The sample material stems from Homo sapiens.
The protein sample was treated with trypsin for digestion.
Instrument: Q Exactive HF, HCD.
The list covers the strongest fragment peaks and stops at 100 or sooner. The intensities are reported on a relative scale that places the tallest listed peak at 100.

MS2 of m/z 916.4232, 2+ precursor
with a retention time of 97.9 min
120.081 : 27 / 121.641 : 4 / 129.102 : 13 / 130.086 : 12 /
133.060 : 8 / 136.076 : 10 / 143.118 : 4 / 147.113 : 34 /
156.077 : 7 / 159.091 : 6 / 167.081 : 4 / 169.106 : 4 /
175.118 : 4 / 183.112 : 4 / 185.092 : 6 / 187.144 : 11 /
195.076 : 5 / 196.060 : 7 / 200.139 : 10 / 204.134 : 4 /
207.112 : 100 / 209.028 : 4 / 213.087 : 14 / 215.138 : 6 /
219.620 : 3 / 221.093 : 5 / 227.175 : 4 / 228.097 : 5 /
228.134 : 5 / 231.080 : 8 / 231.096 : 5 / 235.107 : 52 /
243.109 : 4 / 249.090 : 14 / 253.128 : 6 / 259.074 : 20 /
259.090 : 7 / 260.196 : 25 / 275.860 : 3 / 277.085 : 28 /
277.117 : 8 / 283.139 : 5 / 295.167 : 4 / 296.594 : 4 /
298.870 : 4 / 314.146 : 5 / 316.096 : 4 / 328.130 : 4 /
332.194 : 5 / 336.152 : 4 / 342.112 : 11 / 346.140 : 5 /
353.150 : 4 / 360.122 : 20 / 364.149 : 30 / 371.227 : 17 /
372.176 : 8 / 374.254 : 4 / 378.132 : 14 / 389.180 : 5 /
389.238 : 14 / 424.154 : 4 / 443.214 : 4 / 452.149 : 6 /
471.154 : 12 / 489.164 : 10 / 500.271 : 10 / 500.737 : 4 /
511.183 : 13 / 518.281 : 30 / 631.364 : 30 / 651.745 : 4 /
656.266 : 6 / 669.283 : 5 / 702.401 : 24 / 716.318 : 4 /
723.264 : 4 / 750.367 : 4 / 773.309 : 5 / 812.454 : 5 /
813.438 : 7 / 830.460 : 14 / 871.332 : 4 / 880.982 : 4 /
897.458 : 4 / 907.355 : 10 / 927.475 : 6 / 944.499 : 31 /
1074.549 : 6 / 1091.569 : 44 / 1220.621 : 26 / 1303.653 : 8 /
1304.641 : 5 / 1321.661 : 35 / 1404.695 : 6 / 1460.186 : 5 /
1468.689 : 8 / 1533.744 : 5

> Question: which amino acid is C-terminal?
That is lysine (K).

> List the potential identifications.
1. SFEM(ox)TEFNQALEEIK (confidence 99%)

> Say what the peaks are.
a2	207.112
b2	235.107
y9	1091.569
y11	1321.661
y1	147.113
y8	944.499
y4	518.281
b3	364.149
y5	631.364
int. EM(ox)	277.085
imm(F)	120.081
y10	1220.621
y2	260.196
y6	702.401
int. EM(ox)-H2O	259.074
int. EM(ox)T-H2O	360.122
y3-H2O	371.227
y3	389.238
int. TE-H2O	213.087
int. EM(ox)T	378.132
y7	830.460
int. M(ox)T	249.090
y1-H2O	129.102
b4	511.183
y1-NH3	130.086
y4-H2O	500.271
int. FE	277.117
y11-H2O	1303.653
int. LEE	372.176
y12	1468.689
int. M(ox)T-H2O	231.080
y7-NH3	813.438
int. EE	259.090
y9-NH3	1074.549
y12-CH4SO	1404.695
y8-NH3	927.475
b3-H2O	346.140
y7-H2O	812.454
y11-NH3	1304.641
int. TE	231.096
y13-CH4SO	1533.744
int. M(ox)T-CO	221.093
int. NQA	314.146
int. NQ	243.109
a3	336.152
int. ALEE	443.214
b6-H2O	723.264
int. FEM(ox)	424.154

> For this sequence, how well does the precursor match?
theoretical_mz=916.4246; error=-1.5 ppm.

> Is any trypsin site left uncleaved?
The peptide contains none.

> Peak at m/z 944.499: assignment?
m/z 944.499: y8, the last 8 residues (NQALEEIK), charge 1+.

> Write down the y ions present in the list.
y1, y2, y3, y4, y5, y6, y7, y8, y9, y10, y11 and y12.